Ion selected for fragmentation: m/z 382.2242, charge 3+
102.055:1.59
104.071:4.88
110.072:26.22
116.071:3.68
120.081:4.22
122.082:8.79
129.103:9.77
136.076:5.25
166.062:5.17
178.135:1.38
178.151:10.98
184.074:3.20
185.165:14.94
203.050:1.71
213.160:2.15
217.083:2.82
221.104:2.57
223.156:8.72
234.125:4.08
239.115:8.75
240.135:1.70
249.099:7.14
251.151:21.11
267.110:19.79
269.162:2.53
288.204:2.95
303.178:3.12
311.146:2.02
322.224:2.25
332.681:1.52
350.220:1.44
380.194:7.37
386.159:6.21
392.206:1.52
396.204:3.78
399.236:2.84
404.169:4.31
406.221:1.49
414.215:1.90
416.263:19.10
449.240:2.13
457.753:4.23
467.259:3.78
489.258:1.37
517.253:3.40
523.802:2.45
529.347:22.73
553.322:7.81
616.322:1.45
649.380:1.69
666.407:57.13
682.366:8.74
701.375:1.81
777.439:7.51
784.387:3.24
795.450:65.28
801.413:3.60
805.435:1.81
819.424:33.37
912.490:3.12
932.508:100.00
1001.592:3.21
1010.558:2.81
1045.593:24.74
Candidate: VLHEHIQRL - 99%
Modifications: none | Formula: C51H85N17O13 | Monoisotopic mass: 1143.6513 Da | Precursor error: -0.4 ppm | Cleavages seen: 7 of 8 | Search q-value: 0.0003 | Organism: Homo sapiens | Neutral mass: 1143.651 Da
Fragment matches: 102.055 immonium E, 110.072 immonium H, 185.165 a2, 213.160 b2, 223.156 internal LH-CO, 239.115 internal HE-CO, 240.135 b4++, 249.099 internal HE-H2O, 251.151 internal LH, 267.110 internal HE, 288.204 y2, 322.224 a3, 350.220 b3, 380.194 internal LHE, 386.159 internal HEH-H2O, 399.236 y3-NH3, 404.169 internal HEH, 416.263 y3, 457.753 y7-H2O++, 517.253 internal LHEH, 529.347 y4, 616.322 b5, 649.380 y5-NH3, 666.407 y5, 777.439 y6-H2O, 795.450 y6, 932.508 y7, 1045.593 y8

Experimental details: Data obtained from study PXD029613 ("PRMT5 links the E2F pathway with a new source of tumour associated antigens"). The sample is from Homo sapiens. Immunopeptidomics of HLA class I peptides from HCT116 colon cancer cells treated with the PRMT5 inhibitor T1-44 or DMSO vehicle. The aim is to find retained-intron-derived peptides presented on MHC class I after PRMT5 inhibition. Digestion: none; peptides measured without protease treatment. The mass spectrometer was Orbitrap Fusion Lumos.